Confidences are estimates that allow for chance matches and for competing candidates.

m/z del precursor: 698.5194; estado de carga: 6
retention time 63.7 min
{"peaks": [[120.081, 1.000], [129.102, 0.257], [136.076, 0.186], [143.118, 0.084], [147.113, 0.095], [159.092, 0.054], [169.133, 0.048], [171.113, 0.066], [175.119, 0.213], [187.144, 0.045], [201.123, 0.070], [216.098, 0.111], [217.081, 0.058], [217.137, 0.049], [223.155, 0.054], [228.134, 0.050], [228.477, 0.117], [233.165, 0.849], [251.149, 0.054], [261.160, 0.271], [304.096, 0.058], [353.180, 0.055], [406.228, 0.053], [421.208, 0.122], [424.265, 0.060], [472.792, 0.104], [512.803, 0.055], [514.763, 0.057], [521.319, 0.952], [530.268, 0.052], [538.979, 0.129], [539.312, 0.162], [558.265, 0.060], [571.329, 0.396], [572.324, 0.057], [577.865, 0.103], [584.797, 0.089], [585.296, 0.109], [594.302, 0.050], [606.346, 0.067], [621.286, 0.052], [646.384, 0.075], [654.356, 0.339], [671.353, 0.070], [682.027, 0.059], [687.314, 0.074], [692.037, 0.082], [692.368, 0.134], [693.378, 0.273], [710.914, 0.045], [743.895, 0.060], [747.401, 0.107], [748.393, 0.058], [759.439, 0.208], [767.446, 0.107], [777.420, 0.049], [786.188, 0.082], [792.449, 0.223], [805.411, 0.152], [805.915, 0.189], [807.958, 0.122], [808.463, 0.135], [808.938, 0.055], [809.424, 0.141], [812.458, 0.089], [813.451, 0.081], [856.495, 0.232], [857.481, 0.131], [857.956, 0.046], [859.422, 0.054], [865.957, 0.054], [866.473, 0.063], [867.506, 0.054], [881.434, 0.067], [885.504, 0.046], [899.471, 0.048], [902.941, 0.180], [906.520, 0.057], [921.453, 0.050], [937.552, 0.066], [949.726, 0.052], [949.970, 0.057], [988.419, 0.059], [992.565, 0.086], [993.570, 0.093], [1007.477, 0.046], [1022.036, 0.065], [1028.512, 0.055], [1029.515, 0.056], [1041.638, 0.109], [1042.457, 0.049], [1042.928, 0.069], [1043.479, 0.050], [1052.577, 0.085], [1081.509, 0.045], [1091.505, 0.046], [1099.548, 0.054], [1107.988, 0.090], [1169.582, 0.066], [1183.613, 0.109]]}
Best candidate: FIMGDSSVQDQWKELSHEDLEPPPEHIPPPPRPPKR
Posterior probability: 90%
Molecular formula: C188H285N51O56S
Calculated monoisotopic mass: 4185.0742 Da
Bond coverage: 10 of 35
Organism: Homo sapiens
Precursor neutral mass: 4185.073 Da
Fragment annotation: [(120.081, "immonium F"), (521.319, "y9++"), (233.165, "a2"), (571.329, "y15+++"), (261.160, "b2"), (856.495, "y15++"), (175.119, "y1"), (759.439, "y13++"), (539.312, "y14+++ isotope"), (808.463, "y14++ isotope"), (538.979, "y14+++"), (421.208, "internal EPPP"), (807.958, "y14++"), (1041.638, "y9"), (472.792, "y8++"), (577.865, "y10++"), (1107.988, "b19-H2O++"), (201.123, "internal LS"), (671.353, "internal PPPEHI"), (424.265, "y7++"), (558.265, "internal DQWK"), (304.096, "internal MGD"), (512.803, "y9-NH3++"), (159.092, "immonium W"), (223.155, "internal HI-CO"), (251.149, "internal HI"), (228.134, "internal VQ"), (710.914, "y12++"), (1081.509, "b28+++")]
Looks chimeric with: IGLKEDGVSEASLVSSISATK/3 at m/z 697.71, with y1 147.113, b2 171.113, y4 406.228, y6 606.346, y7 693.378, y8 792.449, y10 992.565

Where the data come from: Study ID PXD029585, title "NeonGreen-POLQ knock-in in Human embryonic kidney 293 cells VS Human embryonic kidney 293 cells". The sample was prepared from Homo sapiens. Sample details: strain: HEK-293T; material: nuclear extract; extract: mNeonGreen-Trap immunoprecipitation. Cleaved with trypsin. The instrument was Orbitrap Exploris 480, and the fragmentation method was HCD.